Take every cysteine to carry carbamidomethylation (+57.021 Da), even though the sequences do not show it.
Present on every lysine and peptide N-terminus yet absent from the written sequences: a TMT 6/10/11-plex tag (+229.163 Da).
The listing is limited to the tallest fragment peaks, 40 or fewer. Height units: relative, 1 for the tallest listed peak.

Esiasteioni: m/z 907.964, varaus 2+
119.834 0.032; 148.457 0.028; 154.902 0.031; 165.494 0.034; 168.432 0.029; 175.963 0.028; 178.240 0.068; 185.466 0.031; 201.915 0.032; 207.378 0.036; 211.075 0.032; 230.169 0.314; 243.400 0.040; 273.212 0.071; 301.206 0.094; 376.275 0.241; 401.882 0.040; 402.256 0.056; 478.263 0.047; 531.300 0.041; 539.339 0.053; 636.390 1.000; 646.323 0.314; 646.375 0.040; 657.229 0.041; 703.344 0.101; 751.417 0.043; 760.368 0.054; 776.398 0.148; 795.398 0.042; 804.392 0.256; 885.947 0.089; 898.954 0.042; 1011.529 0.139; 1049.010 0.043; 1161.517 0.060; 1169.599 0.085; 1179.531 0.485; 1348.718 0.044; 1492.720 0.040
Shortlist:
  ATEDGTPYDPYK - firm
PTMs: only the fixed ones | Monoisotopic mass: 1813.9140 Da | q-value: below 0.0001 | Residues whose order the peaks leave open: P7-Y8
Interpreted peaks: 230.169 is whole tag; 273.212 is a(1); 301.206 is b(1); 376.275 is y(1); 402.256 is b(2); 531.300 is b(3); 539.339 is y(2); 636.390 is y(3); 646.323 is b(4); 703.344 is b(5); 751.417 is y(4); 776.398 is a(6); 804.392 is b(6); 898.954 is precursor-H2O²⁺; 1011.529 is y(6); 1161.517 is b(9)-H2O; 1169.599 is y(8); 1179.531 is b(9)

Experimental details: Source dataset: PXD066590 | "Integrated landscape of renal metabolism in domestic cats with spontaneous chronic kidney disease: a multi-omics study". The biological source of the sample is Felis catus. Sample details: material: kidney cortex. Protease for the digest: trypsin. Mass spectrometer: Orbitrap Fusion Lumos.